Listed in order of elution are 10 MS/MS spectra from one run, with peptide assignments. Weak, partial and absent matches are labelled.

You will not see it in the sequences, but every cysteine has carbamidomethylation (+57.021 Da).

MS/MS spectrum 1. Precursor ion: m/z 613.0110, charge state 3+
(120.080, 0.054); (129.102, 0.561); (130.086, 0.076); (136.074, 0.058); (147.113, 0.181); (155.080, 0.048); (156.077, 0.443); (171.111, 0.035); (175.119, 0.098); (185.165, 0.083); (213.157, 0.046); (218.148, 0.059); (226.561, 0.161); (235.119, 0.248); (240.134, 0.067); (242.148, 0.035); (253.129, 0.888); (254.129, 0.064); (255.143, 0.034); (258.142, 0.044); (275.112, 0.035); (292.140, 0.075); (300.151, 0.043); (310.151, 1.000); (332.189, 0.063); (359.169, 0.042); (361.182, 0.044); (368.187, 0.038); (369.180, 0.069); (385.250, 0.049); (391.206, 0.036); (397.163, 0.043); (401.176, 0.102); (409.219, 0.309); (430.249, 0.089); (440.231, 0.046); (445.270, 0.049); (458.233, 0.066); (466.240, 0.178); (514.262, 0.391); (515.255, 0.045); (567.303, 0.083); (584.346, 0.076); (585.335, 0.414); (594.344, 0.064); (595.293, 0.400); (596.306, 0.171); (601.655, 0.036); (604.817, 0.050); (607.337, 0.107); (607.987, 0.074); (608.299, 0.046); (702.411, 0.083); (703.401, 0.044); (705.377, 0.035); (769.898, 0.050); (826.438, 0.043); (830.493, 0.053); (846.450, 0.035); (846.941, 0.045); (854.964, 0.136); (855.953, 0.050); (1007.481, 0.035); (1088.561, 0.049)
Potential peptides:
  KGIELAHEEKGTVLGQK (90%)
Modifications: none | Chemical formula: C80H137N23O26 | Bonds covered: 10 of 16 | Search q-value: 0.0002
Assigned peaks: {"129.10": "y1-H2O", "130.09": "y1-NH3", "147.11": "y1", "258.14": "y2-NH3", "332.19": "y3", "445.27": "y4", "594.34": "b6-H2O", "604.82": "y11-NH3²⁺", "607.34": "parent-NH3³⁺", "702.41": "y7", "705.38": "y13²⁺", "769.90": "y14²⁺", "826.44": "y15²⁺", "830.49": "y8", "846.45": "y16-NH3²⁺", "854.96": "y16²⁺", "1088.56": "y10"}

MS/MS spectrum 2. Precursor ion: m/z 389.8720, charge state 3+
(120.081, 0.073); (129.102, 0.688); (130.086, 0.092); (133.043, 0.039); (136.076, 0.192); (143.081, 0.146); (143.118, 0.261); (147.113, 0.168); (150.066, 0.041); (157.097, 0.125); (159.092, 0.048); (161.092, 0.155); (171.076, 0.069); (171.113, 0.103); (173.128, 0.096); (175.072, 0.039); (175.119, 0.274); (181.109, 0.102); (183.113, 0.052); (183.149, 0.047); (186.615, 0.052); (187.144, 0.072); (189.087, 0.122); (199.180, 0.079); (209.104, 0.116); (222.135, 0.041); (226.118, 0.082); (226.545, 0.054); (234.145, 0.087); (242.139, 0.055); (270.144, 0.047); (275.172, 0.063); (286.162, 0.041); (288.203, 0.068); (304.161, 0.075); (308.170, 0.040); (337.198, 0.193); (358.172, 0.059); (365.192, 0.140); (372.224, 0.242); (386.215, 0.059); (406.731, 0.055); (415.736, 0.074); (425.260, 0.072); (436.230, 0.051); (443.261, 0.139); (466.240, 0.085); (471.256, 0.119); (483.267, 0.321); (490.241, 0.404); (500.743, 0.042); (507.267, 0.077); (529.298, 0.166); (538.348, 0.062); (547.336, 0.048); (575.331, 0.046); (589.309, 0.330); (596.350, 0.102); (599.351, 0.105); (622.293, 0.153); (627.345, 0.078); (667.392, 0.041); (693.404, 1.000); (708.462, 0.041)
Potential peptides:
  TIRDYGLDSK (60%)
Assigned peaks: {"129.10": "y1-H2O", "130.09": "y1-NH3", "136.08": "imm(Y)", "147.11": "y1", "187.14": "a2", "234.15": "y2"}

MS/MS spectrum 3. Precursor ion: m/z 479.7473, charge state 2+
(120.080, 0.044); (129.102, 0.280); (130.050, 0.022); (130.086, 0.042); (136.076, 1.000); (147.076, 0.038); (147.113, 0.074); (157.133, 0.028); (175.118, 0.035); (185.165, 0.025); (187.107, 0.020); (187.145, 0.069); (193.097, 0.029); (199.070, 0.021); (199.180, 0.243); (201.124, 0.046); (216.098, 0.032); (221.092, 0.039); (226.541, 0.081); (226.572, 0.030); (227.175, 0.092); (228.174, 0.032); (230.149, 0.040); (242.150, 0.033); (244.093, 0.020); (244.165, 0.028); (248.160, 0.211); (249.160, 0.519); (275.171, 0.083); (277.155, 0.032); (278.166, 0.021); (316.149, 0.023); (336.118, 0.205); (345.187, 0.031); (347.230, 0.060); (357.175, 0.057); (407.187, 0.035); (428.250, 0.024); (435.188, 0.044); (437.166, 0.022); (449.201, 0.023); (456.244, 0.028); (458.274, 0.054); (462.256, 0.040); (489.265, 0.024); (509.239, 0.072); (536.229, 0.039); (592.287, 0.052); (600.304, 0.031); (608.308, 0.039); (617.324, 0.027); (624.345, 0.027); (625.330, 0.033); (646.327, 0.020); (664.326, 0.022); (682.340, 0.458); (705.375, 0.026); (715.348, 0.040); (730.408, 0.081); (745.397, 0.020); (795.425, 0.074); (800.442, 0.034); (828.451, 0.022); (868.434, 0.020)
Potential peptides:
  YIGYDVTK (99%)
Modifications: none | Chemical formula: C45H67N9O14 | Bonds covered: 6 of 7 | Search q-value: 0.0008
Assigned peaks: {"129.10": "y1-H2O", "130.09": "y1-NH3", "136.08": "imm(Y)", "147.11": "y1", "193.10": "internal GY-CO", "201.12": "internal VT", "221.09": "internal GY", "230.15": "y2-H2O", "248.16": "y2", "249.16": "a2", "277.16": "b2", "316.15": "internal DVT", "336.12": "internal GYD", "347.23": "y3", "435.19": "internal GYDV", "449.20": "internal IGYD", "462.26": "y4", "664.33": "y6-H2O", "682.34": "y6", "795.43": "y7"}

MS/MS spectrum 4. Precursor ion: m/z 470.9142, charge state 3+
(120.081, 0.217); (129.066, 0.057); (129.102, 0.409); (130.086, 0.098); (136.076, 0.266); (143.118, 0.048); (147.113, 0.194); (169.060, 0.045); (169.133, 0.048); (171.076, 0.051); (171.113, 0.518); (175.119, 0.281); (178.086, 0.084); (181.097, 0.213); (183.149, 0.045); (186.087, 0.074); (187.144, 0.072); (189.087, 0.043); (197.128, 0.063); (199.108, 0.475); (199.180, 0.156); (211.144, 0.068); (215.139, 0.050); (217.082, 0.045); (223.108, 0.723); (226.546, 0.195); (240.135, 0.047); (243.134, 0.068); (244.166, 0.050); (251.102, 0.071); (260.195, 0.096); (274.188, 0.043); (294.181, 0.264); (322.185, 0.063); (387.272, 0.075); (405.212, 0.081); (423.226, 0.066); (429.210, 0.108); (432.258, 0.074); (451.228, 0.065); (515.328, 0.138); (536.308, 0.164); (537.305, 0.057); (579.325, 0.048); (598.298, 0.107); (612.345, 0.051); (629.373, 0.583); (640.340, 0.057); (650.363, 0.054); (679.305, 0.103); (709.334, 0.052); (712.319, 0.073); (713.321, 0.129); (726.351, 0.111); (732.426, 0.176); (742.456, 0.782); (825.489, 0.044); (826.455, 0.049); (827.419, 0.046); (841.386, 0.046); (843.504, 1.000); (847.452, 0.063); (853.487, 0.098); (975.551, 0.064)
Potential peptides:
  SYGQKDPVLEFK (99%)
Modifications: none | Chemical formula: C65H99N15O20 | Bonds covered: 8 of 11 | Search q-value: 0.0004
Assigned peaks: {"120.08": "imm(F)", "129.10": "y1-H2O", "130.09": "y1-NH3", "136.08": "imm(Y)", "147.11": "y1", "223.11": "a2", "251.10": "b2", "294.18": "y2", "405.21": "y3-H2O", "423.23": "y3", "429.21": "b8-H2O²⁺", "536.31": "y4", "679.31": "b6", "732.43": "y6", "847.45": "y7", "975.55": "y8"}
Probable second peptide in the scan: PTINQLVR (2+, m/z 470.78): y1 175.12, b2 199.11, y2 274.19, y3 387.27, y4 515.33, y5 629.37, y6 742.46, y7 843.50

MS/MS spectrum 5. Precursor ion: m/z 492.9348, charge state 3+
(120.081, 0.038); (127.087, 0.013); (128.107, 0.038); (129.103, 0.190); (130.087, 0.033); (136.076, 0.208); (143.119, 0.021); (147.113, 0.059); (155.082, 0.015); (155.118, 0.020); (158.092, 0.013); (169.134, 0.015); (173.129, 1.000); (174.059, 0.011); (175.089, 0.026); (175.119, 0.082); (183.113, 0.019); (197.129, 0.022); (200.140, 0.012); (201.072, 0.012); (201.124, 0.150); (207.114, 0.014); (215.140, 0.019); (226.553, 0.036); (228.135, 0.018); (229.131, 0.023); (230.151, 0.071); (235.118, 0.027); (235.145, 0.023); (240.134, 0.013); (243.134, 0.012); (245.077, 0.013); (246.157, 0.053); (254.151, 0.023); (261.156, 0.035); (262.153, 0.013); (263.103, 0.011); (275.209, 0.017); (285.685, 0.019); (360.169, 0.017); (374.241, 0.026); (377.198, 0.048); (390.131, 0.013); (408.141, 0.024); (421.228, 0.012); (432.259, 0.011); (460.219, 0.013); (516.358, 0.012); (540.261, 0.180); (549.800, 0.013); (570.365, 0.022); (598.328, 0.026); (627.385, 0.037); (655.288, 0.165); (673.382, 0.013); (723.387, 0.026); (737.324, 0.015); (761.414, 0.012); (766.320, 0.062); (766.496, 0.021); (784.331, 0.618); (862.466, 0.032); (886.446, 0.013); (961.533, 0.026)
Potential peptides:
  MDSTYLHILQKK (90%)
Modifications: none | Chemical formula: C66H109N17O19S | Bonds covered: 5 of 11 | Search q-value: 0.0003
Assigned peaks: {"129.10": "y1-H2O", "130.09": "y1-NH3", "136.08": "imm(Y)", "147.11": "y1", "275.21": "y2", "516.36": "y4", "673.38": "y11²⁺", "766.50": "y6"}

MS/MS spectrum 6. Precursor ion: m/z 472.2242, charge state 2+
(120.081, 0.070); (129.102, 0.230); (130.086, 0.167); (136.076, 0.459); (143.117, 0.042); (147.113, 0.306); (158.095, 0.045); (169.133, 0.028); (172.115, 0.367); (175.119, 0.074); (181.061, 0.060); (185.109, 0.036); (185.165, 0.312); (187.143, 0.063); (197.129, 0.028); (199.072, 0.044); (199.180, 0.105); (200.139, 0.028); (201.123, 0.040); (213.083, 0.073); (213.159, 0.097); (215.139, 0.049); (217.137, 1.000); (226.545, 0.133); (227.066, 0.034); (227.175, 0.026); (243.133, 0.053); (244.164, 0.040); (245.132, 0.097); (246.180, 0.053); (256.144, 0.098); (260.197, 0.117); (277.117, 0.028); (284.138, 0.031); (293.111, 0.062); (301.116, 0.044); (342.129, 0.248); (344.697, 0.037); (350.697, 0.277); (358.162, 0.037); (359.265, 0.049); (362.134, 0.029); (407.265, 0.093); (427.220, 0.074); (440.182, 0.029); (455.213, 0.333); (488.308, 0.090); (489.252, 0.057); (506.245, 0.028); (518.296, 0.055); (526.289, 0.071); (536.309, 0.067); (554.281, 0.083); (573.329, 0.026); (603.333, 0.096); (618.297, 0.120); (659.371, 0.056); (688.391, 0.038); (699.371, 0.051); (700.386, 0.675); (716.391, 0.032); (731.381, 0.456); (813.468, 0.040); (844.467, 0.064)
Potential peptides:
  EDYEFLK (99%)
Modifications: none | Chemical formula: C44H62N8O15 | Bonds covered: 5 of 6 | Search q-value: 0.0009
Assigned peaks: {"120.08": "imm(F)", "129.10": "y1-H2O", "130.09": "y1-NH3", "136.08": "imm(Y)", "147.11": "y1", "227.07": "b2-H2O", "260.20": "y2", "407.27": "y3", "518.30": "y4-H2O", "536.31": "y4", "699.37": "y5"}
Probable second peptide in the scan: MLPDELVK (2+, m/z 472.76): b2 245.13, y2 246.18, y3 359.27, y4 488.31, y5 603.33, y6 700.39, y7 813.47

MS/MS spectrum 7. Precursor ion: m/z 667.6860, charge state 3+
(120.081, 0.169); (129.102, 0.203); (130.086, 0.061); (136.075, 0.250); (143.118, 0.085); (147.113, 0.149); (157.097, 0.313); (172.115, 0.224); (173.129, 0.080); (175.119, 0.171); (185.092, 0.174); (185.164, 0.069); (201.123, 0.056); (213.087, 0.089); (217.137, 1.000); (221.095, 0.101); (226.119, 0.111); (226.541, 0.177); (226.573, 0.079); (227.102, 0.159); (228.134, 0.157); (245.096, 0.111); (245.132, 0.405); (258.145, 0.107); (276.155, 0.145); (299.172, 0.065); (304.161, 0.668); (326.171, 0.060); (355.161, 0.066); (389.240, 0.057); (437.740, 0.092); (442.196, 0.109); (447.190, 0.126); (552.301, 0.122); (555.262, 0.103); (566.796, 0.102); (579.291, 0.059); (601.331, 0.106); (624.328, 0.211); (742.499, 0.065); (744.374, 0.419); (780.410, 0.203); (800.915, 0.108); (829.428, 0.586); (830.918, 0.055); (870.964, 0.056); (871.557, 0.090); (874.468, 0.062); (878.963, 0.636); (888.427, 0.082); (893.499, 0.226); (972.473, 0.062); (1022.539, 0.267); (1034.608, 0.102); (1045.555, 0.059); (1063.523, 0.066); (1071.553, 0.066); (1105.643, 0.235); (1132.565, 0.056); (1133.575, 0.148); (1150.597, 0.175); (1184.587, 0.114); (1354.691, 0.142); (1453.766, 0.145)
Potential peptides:
  MIVGLGNDIVDISRVDER (90%)
Modifications: none | Chemical formula: C84H145N25O29S | Bonds covered: 8 of 17 | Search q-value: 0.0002
Assigned peaks: {"129.10": "internal VG-CO", "157.10": "internal VG", "173.13": "internal IS-CO", "175.12": "y1", "201.12": "internal IS", "217.14": "a2", "228.13": "internal GLG", "245.13": "b2", "304.16": "y2", "437.74": "y7²⁺", "601.33": "y10²⁺", "744.37": "y13²⁺", "800.92": "y14²⁺", "829.43": "y15²⁺", "874.47": "y7", "878.96": "y16²⁺", "972.47": "y8-NH3"}
Probable second peptide in the scan: SPQELLDYIEK (2+, m/z 667.84): y1 147.11, b2 185.09, y2 276.16, y3 389.24, b4 442.20, y4 552.30, y6 780.41, y7 893.50, y8 1022.54, y9 1150.60

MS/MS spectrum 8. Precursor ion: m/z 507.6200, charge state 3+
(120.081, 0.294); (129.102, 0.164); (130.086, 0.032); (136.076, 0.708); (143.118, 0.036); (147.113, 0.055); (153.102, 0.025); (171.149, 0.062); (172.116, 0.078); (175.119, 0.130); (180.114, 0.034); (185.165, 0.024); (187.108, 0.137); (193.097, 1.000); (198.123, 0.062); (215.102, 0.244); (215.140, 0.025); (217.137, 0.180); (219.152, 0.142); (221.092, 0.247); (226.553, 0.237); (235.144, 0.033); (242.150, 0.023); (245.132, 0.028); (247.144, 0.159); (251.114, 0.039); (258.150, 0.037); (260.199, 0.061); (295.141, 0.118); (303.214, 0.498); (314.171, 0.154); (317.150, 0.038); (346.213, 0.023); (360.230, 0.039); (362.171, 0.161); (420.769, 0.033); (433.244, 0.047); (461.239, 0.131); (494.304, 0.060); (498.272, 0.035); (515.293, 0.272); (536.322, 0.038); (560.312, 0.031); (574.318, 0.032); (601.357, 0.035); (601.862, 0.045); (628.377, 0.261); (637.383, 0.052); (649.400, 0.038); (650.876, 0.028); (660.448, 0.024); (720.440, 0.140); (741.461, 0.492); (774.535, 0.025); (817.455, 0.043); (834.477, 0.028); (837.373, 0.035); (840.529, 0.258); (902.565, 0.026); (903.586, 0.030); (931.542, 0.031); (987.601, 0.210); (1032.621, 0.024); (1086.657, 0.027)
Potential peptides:
  GYVDVFVILPDKR (99%)
Modifications: none | Chemical formula: C72H113N17O19 | Bonds covered: 10 of 12 | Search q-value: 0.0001
Assigned peaks: {"120.08": "imm(F)", "136.08": "imm(Y)", "175.12": "y1", "187.11": "internal VD-CO", "193.10": "a2", "215.10": "internal VD", "221.09": "b2", "247.14": "internal VF", "258.15": "y4²⁺", "303.21": "y2", "314.17": "internal VDV", "346.21": "internal VFV", "360.23": "internal FVI", "362.17": "internal DVF", "420.77": "y7²⁺", "461.24": "internal VDVF", "494.30": "y8²⁺", "498.27": "y4-NH3", "515.29": "y4", "601.36": "y10²⁺", "601.86": "y10²⁺+i", "628.38": "y5", "741.46": "y6", "840.53": "y7", "987.60": "y8", "1086.66": "y9"}

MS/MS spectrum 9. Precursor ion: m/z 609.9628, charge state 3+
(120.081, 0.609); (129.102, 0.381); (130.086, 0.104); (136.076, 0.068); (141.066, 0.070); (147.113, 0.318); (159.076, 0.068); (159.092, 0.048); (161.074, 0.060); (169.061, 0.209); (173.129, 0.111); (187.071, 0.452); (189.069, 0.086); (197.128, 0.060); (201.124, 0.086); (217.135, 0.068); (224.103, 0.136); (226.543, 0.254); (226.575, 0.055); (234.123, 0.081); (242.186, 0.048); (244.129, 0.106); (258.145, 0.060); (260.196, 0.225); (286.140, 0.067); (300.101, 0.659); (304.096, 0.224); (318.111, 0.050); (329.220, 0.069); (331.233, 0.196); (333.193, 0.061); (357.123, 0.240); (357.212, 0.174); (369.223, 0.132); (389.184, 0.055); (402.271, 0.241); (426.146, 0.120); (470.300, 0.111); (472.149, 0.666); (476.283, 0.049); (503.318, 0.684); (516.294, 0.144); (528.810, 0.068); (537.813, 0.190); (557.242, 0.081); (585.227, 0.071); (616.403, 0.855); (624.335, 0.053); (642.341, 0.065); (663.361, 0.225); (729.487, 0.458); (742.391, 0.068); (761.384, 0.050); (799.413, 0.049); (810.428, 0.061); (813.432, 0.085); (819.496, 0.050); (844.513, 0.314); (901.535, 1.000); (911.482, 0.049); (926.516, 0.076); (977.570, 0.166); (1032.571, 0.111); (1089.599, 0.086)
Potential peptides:
  NFMKEVFGNAEDIWK (60%)
  VPYLTNDETWDSFLK (10%)
Assigned peaks (best match): {"120.08": "imm(F)", "129.10": "y1-H2O", "130.09": "y1-NH3", "147.11": "y1", "159.09": "imm(W)", "234.12": "a2", "333.19": "y2", "761.38": "y6"}
Probable second peptide in the scan: SLKFPMTNTFFFPPR (3+, m/z 610.65): b2 201.12, b3 329.22, y3 369.22, b4 476.28, y4 516.29, y5 663.36, y6 810.43, y7 911.48

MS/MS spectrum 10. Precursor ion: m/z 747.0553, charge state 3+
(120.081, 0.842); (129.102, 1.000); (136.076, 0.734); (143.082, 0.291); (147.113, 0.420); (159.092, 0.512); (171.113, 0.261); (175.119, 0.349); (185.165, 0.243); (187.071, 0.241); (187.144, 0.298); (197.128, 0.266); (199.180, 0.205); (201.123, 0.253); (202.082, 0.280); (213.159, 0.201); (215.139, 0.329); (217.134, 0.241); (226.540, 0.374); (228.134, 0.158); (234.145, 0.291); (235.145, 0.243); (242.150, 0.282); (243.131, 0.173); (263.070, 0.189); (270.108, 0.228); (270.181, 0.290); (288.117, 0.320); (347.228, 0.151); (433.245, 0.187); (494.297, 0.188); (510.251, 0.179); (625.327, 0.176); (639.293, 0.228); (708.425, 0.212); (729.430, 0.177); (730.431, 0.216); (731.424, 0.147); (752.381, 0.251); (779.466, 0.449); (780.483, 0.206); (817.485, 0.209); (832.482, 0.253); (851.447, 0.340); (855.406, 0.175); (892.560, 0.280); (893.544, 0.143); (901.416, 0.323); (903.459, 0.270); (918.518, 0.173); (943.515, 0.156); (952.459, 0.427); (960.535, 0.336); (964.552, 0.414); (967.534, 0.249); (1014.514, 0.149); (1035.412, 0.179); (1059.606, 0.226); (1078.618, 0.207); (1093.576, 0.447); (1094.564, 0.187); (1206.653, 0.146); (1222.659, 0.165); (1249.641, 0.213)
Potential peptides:
  AAVAEKSDEIM(ox)DALATIFLSK (99%)
Modifications: oxidation on M11 | Chemical formula: C98H163N23O34S | Bonds covered: 12 of 20 | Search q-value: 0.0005
Assigned peaks: {"120.08": "imm(F)", "129.10": "y1-H2O", "143.08": "b2", "147.11": "y1", "234.15": "y2", "242.15": "b3", "347.23": "y3", "433.25": "internal ATIF", "494.30": "y4", "708.43": "y6", "779.47": "y7", "892.56": "y8", "901.42": "b9", "1014.51": "b10", "1078.62": "y10"}
Probable second peptide in the scan: GETLEIVLESFEK (2+, m/z 747.39): b2 187.07, b3 288.12, y6 752.38, y7 851.45, y9 1093.58

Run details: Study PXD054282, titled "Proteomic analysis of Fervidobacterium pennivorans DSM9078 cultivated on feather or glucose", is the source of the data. Sample origin: Fervidobacterium pennivorans DSM 9078. Conditions of this sample: strain: DSM 9078; genome: CP003260. Proteins were digested with trypsin. The instrument used was Orbitrap Exploris 480.